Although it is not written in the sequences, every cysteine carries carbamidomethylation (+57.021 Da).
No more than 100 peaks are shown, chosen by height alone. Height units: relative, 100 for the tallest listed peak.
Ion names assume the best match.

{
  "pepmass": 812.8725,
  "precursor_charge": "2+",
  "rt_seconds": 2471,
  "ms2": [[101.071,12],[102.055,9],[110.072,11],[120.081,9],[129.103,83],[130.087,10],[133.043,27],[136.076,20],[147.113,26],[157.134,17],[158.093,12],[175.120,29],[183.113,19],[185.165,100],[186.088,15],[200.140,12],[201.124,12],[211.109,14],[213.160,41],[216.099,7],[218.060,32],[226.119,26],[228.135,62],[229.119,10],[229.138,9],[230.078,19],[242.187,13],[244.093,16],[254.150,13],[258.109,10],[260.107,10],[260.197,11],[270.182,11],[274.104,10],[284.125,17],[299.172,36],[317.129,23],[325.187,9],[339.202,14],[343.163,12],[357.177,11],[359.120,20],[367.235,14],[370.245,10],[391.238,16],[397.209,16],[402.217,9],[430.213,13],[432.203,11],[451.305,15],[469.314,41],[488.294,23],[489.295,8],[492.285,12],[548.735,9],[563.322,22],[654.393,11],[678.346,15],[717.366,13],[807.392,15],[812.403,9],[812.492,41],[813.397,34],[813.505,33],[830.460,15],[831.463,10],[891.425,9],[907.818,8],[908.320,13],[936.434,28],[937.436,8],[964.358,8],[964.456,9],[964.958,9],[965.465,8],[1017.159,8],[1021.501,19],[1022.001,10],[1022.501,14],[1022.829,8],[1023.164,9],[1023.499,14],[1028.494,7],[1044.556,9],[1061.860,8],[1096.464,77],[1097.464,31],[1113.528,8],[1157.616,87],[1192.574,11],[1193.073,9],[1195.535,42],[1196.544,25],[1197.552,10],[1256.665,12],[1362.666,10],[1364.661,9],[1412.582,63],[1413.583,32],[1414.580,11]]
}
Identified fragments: 147.113 y(1), 260.197 y(2), 391.238 y(3), 492.285 y(4), 563.322 y(5), 678.346 y(6), 807.392 y(7), 936.434 y(8), 1096.464 y(9), 548.735 y(9)++, 1195.535 y(10), 1412.582 y(12), 213.160 b(2), 270.182 b(3), 430.213 b(4), 129.103 y(1)-H2O, 130.087 y(1)-NH3, 185.165 a(2), 242.187 a(3), 402.217 a(4), 317.129 int VGC, 102.055 E immonium, 133.043 C(cam) immonium, 937.436 y(8) isotope, 1097.464 y(9) isotope, 1196.544 y(10) isotope, 1197.552 y(10) 2nd isotope, 1413.583 y(12) isotope, 1414.580 y(12) 2nd isotope
Rank 1: IVGCVCEEDATMIK (prob. 99%)
PTMs: only the fixed ones
Molecular formula: C66H113N17O24S3
Monoisotopic mass: 1623.7307 Da
Error: -0.1 ppm
Share of listed intensity explained: 41%
Backbone bonds with an ion: 12 of 13
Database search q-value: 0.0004
Source protein: Cytochrome c oxidase subunit 5B, mitochondrial-like (LOC116293576, A0A6P8HW62)
Position in protein: 96-109
Neutral mass: 1623.730 Da
Order taken from the database: I1-V2

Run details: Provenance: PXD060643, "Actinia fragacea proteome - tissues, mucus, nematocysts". The specimen is from Actinia fragacea. The sample: extract: SDT buffer protein extract, trypsin digest. The enzyme used for digestion was trypsin. Instrument and fragmentation method: Q Exactive HF, HCD.